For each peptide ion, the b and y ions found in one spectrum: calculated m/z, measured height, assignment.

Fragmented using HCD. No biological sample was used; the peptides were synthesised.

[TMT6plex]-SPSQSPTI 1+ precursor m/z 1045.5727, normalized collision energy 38
x: 233.150 | i: 0.100 | label: y2
x: 317.202 | i: 1.000 | label: b1
x: 330.202 | i: 0.290 | label: y3
x: 414.255 | i: 0.030 | label: b2
x: 417.234 | i: 0.100 | label: y4
x: 501.287 | i: 0.330 | label: b3
x: 629.346 | i: 0.730 | label: b4
x: 716.378 | i: 0.460 | label: b5
x: 729.378 | i: 0.100 | label: y7
x: 813.430 | i: 0.020 | label: b6
x: 914.478 | i: 0.050 | label: b7

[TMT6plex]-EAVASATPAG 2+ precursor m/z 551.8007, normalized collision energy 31
x: 147.076 | i: 0.010 | label: y2
x: 244.129 | i: 1.000 | label: y3
x: 345.177 | i: 0.060 | label: y4
x: 359.213 | i: 0.020 | label: b1
x: 529.318 | i: 0.150 | label: b3
x: 600.355 | i: 0.140 | label: b4
x: 687.387 | i: 0.130 | label: b5
x: 758.425 | i: 0.290 | label: b6
x: 859.472 | i: 0.870 | label: b7

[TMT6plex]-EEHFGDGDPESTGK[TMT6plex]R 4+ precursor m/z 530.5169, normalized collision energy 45
x: 175.119 | i: 0.130 | label: y1
x: 295.203 | i: 0.020 | label: y3^2
x: 313.161 | i: 0.200 | label: b3^2
x: 345.727 | i: 0.020 | label: y4^2
x: 359.213 | i: 0.370 | label: b1
x: 386.695 | i: 0.020 | label: b4^2
x: 389.243 | i: 0.150 | label: y5^2
x: 415.206 | i: 0.020 | label: b5^2
x: 453.764 | i: 0.030 | label: y6^2
x: 472.719 | i: 0.040 | label: b6^2
x: 488.255 | i: 1.000 | label: b2
x: 501.230 | i: 0.010 | label: b7^2
x: 502.290 | i: 0.850 | label: y7^2
x: 558.743 | i: 0.080 | label: b8^2
x: 588.315 | i: 0.050 | label: y9^2
x: 625.314 | i: 0.340 | label: b3
x: 645.828 | i: 0.020 | label: y10^2
x: 674.339 | i: 0.050 | label: y11^2
x: 690.446 | i: 0.010 | label: y4
x: 747.873 | i: 0.020 | label: y12^2
x: 772.383 | i: 0.010 | label: b4
x: 777.478 | i: 0.040 | label: y5
x: 906.521 | i: 0.020 | label: y6
x: 1003.573 | i: 0.050 | label: y7
x: 1116.479 | i: 0.020 | label: b8

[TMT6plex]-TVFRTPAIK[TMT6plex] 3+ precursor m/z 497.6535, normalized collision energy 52
x: 331.218 | i: 1.000 | label: b1
x: 367.232 | i: 0.090 | label: b4^2
x: 376.276 | i: 0.700 | label: y1
x: 430.286 | i: 0.800 | label: b2
x: 466.282 | i: 0.010 | label: b6^2
x: 489.360 | i: 0.260 | label: y2
x: 501.800 | i: 0.020 | label: b7^2
x: 560.397 | i: 0.190 | label: y3
x: 577.355 | i: 0.210 | label: b3
x: 657.450 | i: 0.120 | label: y4
x: 931.556 | i: 0.020 | label: b6

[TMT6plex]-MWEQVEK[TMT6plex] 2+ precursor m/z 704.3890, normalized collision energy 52
x: 361.211 | i: 1.000 | label: b1
x: 376.276 | i: 0.270 | label: y1
x: 505.318 | i: 0.100 | label: y2
x: 547.290 | i: 0.200 | label: b2
x: 604.387 | i: 0.050 | label: y3
x: 676.333 | i: 0.220 | label: b3
x: 804.391 | i: 0.070 | label: b4

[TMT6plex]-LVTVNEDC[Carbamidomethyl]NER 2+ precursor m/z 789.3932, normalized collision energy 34
x: 175.119 | i: 0.490 | label: y1
x: 304.162 | i: 0.070 | label: y2
x: 343.254 | i: 0.900 | label: b1
x: 418.204 | i: 0.060 | label: y3
x: 442.323 | i: 0.550 | label: b2
x: 543.370 | i: 0.420 | label: b3
x: 578.235 | i: 1.000 | label: y4
x: 642.439 | i: 0.270 | label: b4
x: 693.262 | i: 0.250 | label: y5
x: 756.482 | i: 0.210 | label: b5
x: 822.305 | i: 0.090 | label: y6
x: 885.524 | i: 0.160 | label: b6
x: 936.348 | i: 0.210 | label: y7
x: 1000.551 | i: 0.430 | label: b7
x: 1035.416 | i: 0.160 | label: y8
x: 1136.464 | i: 0.410 | label: y9
x: 1160.582 | i: 0.040 | label: b8
x: 1235.532 | i: 0.370 | label: y10
x: 1274.625 | i: 0.060 | label: b9
x: 1403.667 | i: 0.080 | label: b10

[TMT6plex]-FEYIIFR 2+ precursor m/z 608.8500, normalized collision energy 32
x: 175.119 | i: 0.570 | label: y1
x: 322.187 | i: 0.060 | label: y2
x: 377.239 | i: 0.100 | label: b1
x: 435.271 | i: 0.050 | label: y3
x: 506.281 | i: 0.230 | label: b2
x: 548.355 | i: 0.040 | label: y4
x: 669.345 | i: 0.460 | label: b3
x: 711.419 | i: 0.280 | label: y5
x: 782.429 | i: 1.000 | label: b4
x: 840.461 | i: 0.250 | label: y6
x: 895.513 | i: 0.810 | label: b5
x: 1042.581 | i: 0.280 | label: b6

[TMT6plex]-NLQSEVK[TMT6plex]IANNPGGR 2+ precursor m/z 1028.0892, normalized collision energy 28
x: 175.119 | i: 0.440 | label: y1
x: 232.140 | i: 0.080 | label: y2
x: 344.213 | i: 1.000 | label: b1
x: 386.215 | i: 0.980 | label: y4
x: 457.297 | i: 0.680 | label: b2
x: 500.258 | i: 0.330 | label: y5
x: 578.343 | i: 0.150 | label: y9^2
x: 585.356 | i: 0.650 | label: b3
x: 614.300 | i: 0.300 | label: y6
x: 627.878 | i: 0.250 | label: y10^2
x: 629.382 | i: 0.100 | label: b7^2
x: 672.388 | i: 0.230 | label: b4
x: 685.338 | i: 0.610 | label: y7
x: 685.924 | i: 0.160 | label: b8^2
x: 692.399 | i: 0.140 | label: y11^2
x: 721.443 | i: 0.100 | label: b9^2
x: 735.915 | i: 0.250 | label: y12^2
x: 778.464 | i: 0.190 | label: b10^2
x: 798.422 | i: 0.490 | label: y8
x: 799.944 | i: 0.150 | label: y13^2
x: 801.430 | i: 0.580 | label: b5
x: 835.486 | i: 0.380 | label: b11^2
x: 856.486 | i: 0.420 | label: y14^2
x: 900.499 | i: 0.260 | label: b6
x: 941.033 | i: 0.260 | label: b14^2
x: 1155.680 | i: 0.380 | label: y9
x: 1254.748 | i: 0.490 | label: y10
x: 1257.757 | i: 0.640 | label: b7
x: 1370.841 | i: 0.440 | label: b8
x: 1383.791 | i: 0.200 | label: y11
x: 1441.878 | i: 0.240 | label: b9
x: 1470.823 | i: 0.670 | label: y12
x: 1555.921 | i: 0.200 | label: b10
x: 1598.881 | i: 0.490 | label: y13
x: 1669.964 | i: 0.390 | label: b11
x: 1711.965 | i: 0.230 | label: y14
x: 1881.059 | i: 0.240 | label: b14

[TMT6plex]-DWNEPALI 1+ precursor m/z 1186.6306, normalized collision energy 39
x: 245.186 | i: 0.050 | label: y2
x: 345.197 | i: 1.000 | label: b1
x: 413.276 | i: 0.020 | label: y4
x: 531.276 | i: 0.340 | label: b2
x: 645.319 | i: 0.590 | label: b3
x: 774.362 | i: 0.320 | label: b4
x: 871.415 | i: 0.130 | label: b5
x: 942.452 | i: 0.070 | label: b6
x: 1055.536 | i: 0.010 | label: b7

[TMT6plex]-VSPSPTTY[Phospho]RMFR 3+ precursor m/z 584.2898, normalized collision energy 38
x: 175.119 | i: 0.690 | label: y1
x: 305.168 | i: 0.080 | label: y4^2
x: 322.187 | i: 0.200 | label: y2
x: 329.239 | i: 0.530 | label: b1
x: 416.271 | i: 1.000 | label: b2
x: 426.683 | i: 0.050 | label: y5^2
x: 453.228 | i: 0.140 | label: y3
x: 477.207 | i: 0.070 | label: y6^2
x: 513.323 | i: 0.040 | label: b3
x: 576.257 | i: 0.420 | label: y8^2
x: 600.355 | i: 1.000 | label: b4
x: 609.329 | i: 0.010 | label: y4
x: 619.773 | i: 0.110 | label: y9^2
x: 649.821 | i: 0.120 | label: b9^2
x: 668.299 | i: 0.210 | label: y10^2
x: 711.815 | i: 0.210 | label: y11^2
x: 715.341 | i: 0.030 | label: b10^2
x: 788.875 | i: 0.080 | label: b11^2
x: 852.359 | i: 0.030 | label: y5
x: 953.406 | i: 0.050 | label: y6
x: 1054.454 | i: 0.040 | label: y7
x: 1151.507 | i: 0.050 | label: y8
x: 1238.539 | i: 0.020 | label: y9

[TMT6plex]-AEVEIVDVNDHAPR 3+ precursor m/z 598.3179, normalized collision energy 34
x: 175.119 | i: 0.060 | label: y1
x: 240.638 | i: 0.150 | label: y4^2
x: 272.172 | i: 0.240 | label: y2
x: 298.151 | i: 0.050 | label: y5^2
x: 301.207 | i: 0.030 | label: b1
x: 343.209 | i: 0.210 | label: y3
x: 355.172 | i: 0.140 | label: y6^2
x: 404.707 | i: 0.260 | label: y7^2
x: 430.250 | i: 0.150 | label: b2
x: 462.220 | i: 0.130 | label: y8^2
x: 480.268 | i: 0.400 | label: y4
x: 511.754 | i: 0.110 | label: y9^2
x: 529.318 | i: 0.270 | label: b3
x: 568.296 | i: 0.030 | label: y10^2
x: 595.295 | i: 0.130 | label: y5
x: 658.361 | i: 1.000 | label: b4
x: 709.338 | i: 0.290 | label: y6
x: 725.872 | i: 0.040 | label: b11^2
x: 761.391 | i: 0.030 | label: b12^2
x: 771.445 | i: 0.470 | label: b5
x: 808.406 | i: 0.130 | label: y7
x: 870.513 | i: 0.060 | label: b6
x: 923.433 | i: 0.310 | label: y8
x: 985.540 | i: 0.220 | label: b7
x: 1022.501 | i: 0.130 | label: y9
x: 1084.609 | i: 0.020 | label: b8
x: 1135.585 | i: 0.020 | label: y10
x: 1313.679 | i: 0.030 | label: b10

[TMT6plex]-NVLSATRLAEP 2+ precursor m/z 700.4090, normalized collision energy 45
x: 116.071 | i: 0.360 | label: y1
x: 245.113 | i: 0.020 | label: y2
x: 344.213 | i: 1.000 | label: b1
x: 443.282 | i: 0.680 | label: b2
x: 486.295 | i: 0.270 | label: b7^2
x: 542.837 | i: 0.040 | label: b8^2
x: 556.366 | i: 0.560 | label: b3
x: 578.356 | i: 0.050 | label: b9^2
x: 585.336 | i: 0.050 | label: y5
x: 642.877 | i: 0.090 | label: b10^2
x: 643.398 | i: 0.510 | label: b4
x: 714.435 | i: 0.340 | label: b5
x: 757.420 | i: 0.060 | label: y7
x: 815.482 | i: 0.170 | label: b6
x: 844.452 | i: 0.160 | label: y8
x: 957.536 | i: 0.150 | label: y9
x: 971.584 | i: 0.030 | label: b7
x: 1056.605 | i: 0.100 | label: y10

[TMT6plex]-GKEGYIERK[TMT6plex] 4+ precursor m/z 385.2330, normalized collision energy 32
x: 208.147 | i: 0.070 | label: b2^2
x: 266.692 | i: 0.080 | label: y2^2
x: 272.668 | i: 0.190 | label: b3^2
x: 287.192 | i: 0.180 | label: b1
x: 301.179 | i: 0.050 | label: b4^2
x: 313.194 | i: 0.010 | label: y5^3
x: 331.213 | i: 0.160 | label: y3^2
x: 376.276 | i: 0.100 | label: y1
x: 382.711 | i: 0.020 | label: b5^2
x: 387.755 | i: 0.450 | label: y4^2
x: 388.219 | i: 0.050 | label: b8^3
x: 415.287 | i: 0.250 | label: b2
x: 417.913 | i: 0.010 | label: y8^3
x: 439.253 | i: 0.020 | label: b6^2
x: 469.287 | i: 0.240 | label: y5^2
x: 497.798 | i: 1.000 | label: y6^2
x: 544.329 | i: 0.030 | label: b3
x: 562.319 | i: 0.220 | label: y7^2
x: 601.351 | i: 0.020 | label: b4

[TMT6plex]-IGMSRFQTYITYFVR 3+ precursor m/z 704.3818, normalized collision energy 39
x: 175.119 | i: 1.000 | label: y1
x: 274.187 | i: 0.090 | label: y2
x: 343.254 | i: 0.250 | label: b1
x: 387.728 | i: 0.180 | label: b5^2
x: 400.276 | i: 0.090 | label: b2
x: 421.256 | i: 0.080 | label: y3
x: 461.263 | i: 0.030 | label: b6^2
x: 525.292 | i: 0.060 | label: b7^2
x: 531.316 | i: 0.170 | label: b3
x: 575.816 | i: 0.140 | label: b8^2
x: 584.319 | i: 0.110 | label: y4
x: 618.348 | i: 0.070 | label: b4
x: 657.347 | i: 0.280 | label: b9^2
x: 685.367 | i: 0.320 | label: y5
x: 713.889 | i: 0.230 | label: b10^2
x: 747.399 | i: 0.020 | label: y11^2
x: 764.413 | i: 0.510 | label: b11^2
x: 790.915 | i: 0.030 | label: y12^2
x: 798.451 | i: 0.200 | label: y6
x: 845.945 | i: 0.240 | label: b12^2
x: 856.435 | i: 0.020 | label: y13^2
x: 884.946 | i: 0.180 | label: y14^2
x: 919.479 | i: 0.120 | label: b13^2
x: 921.518 | i: 0.020 | label: b6
x: 961.514 | i: 0.170 | label: y7
x: 969.013 | i: 0.100 | label: b14^2
x: 1062.562 | i: 0.150 | label: y8
x: 1150.624 | i: 0.030 | label: b8
x: 1190.620 | i: 0.060 | label: y9
x: 1337.689 | i: 0.040 | label: y10